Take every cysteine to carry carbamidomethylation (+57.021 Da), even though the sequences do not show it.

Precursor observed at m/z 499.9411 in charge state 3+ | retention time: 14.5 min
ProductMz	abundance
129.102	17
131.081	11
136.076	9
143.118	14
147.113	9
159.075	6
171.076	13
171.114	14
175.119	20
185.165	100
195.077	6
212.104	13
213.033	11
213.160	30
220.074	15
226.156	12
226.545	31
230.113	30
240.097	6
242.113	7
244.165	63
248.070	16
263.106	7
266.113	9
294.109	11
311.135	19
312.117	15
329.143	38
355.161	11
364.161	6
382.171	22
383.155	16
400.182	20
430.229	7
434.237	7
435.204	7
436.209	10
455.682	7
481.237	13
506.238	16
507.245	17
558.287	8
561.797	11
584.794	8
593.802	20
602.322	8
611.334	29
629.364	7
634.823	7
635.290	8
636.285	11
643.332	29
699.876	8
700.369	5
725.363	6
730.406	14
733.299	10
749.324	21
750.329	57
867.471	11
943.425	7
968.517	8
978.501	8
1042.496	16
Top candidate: VIVAM(ox)THTAKGEPK (0.99)
PTMs: oxidation on M5
Elemental formula: C65H112N18O20S
Theoretical neutral mass: 1496.8021 Da
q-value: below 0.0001
Source protein: 3-oxoacid CoA-transferase, B subunit (Ferpe_0537, H9UAY2)
Protein positions: 140-153
Species: Fervidobacterium pennivorans
Order not shown by the fragments: A9-K10, G11-E12
Ion assignments:
129.102 y1-H2O
147.113 y1
185.165 a2
213.160 b2
226.156 y2-H2O
244.165 y2
430.229 y4
434.237 y8 2+
558.287 y10 2+
561.797 y11-CH4SO 2+
584.794 y11-H2O 2+
593.802 y11 2+
611.334 y12-CH4SO 2+
629.364 y6
634.823 y12-NH3 2+
643.332 y12 2+
699.876 y13 2+
730.406 y7
867.471 y8
968.517 y9

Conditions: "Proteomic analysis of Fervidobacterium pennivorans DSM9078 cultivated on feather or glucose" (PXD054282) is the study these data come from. Source species: Fervidobacterium pennivorans DSM 9078. Conditions of this sample: strain: DSM 9078; genome: CP003260. The digest was prepared with trypsin. Acquisition was done on Orbitrap Exploris 480.